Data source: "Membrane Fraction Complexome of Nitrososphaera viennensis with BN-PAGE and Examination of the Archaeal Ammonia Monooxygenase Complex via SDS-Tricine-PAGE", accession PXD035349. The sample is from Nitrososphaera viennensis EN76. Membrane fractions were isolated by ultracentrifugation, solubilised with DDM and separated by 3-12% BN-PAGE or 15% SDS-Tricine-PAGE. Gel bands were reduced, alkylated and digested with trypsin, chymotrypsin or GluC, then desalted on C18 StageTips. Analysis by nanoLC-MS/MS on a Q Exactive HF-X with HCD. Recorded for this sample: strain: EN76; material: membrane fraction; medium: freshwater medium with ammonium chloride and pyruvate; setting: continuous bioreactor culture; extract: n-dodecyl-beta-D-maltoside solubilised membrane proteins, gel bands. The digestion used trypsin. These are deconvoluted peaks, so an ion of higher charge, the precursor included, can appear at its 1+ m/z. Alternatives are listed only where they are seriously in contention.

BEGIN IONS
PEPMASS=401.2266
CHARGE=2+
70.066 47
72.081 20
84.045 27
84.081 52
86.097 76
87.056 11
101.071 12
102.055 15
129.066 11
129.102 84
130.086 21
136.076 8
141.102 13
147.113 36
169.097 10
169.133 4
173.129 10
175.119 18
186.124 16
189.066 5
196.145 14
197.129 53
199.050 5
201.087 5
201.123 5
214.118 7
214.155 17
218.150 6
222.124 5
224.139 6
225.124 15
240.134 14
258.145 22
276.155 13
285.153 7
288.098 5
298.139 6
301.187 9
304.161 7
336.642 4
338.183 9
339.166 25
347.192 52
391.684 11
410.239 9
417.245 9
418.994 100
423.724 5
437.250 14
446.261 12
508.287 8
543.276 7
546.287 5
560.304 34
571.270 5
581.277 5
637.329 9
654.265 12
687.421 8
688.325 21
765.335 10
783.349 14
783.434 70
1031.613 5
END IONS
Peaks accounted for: 72.081 immonium V, 84.045 immonium E-H2O, 84.081 immonium K-NH3, 86.097 immonium L/I, 87.056 immonium N, 101.071 a1, 102.055 immonium E, 129.102 y1-H2O, 130.086 y1-NH3, 147.113 y1, 214.155 a2, 224.139 b2-H2O, 225.124 b2-NH3, 258.145 y2-H2O, 276.155 y2, 285.153 internal NVA, 338.183 b3-H2O, 339.166 b3-NH3, 347.192 y3, 437.250 b4-H2O, 446.261 y4, 508.287 b5-H2O, 543.276 y5-NH3, 560.304 y5, 637.329 b6-H2O
Peptide call: QINVAEK
Match confidence: almost certain
PTMs: none
Precursor mass error: -0.7 ppm
Explained intensity: 51%
Protein's organism: Nitrososphaera viennensis
Neutral mass: 800.439 Da